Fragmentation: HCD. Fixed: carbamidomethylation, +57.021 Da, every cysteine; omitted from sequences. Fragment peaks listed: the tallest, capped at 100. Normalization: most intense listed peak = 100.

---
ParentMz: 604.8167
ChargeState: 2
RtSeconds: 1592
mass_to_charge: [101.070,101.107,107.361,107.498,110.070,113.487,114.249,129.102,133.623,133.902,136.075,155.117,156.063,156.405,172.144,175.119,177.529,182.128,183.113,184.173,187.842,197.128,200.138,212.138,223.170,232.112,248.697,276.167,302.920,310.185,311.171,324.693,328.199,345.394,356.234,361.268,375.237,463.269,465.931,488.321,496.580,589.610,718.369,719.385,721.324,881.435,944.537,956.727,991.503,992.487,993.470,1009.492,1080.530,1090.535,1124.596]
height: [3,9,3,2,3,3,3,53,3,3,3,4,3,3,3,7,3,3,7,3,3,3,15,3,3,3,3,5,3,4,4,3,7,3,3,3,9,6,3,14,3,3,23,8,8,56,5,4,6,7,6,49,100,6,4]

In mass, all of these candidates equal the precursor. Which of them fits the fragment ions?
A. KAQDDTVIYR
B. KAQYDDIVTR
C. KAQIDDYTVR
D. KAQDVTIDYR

B
b and y ion matches: 6 for A, 11 for B, 7 for C and 6 for D.

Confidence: confident
Explained peaks: 101.07 [imm(Q)] | 101.11 [a1] | 136.08 [imm(Y)] | 172.14 [a2] | 175.12 [y1] | 182.13 [b2-18] | 183.11 [b2-17] | 200.14 [b2] | 276.17 [y2] | 310.19 [b3-18] | 311.17 [b3-17] | 328.20 [b3] | 375.24 [y3] | 488.32 [y4] | 718.37 [y6] | 721.32 [b6] | 881.44 [y7] | 991.50 [y8-18] | 992.49 [y8-17] | 1009.49 [y8] | 1080.53 [y9]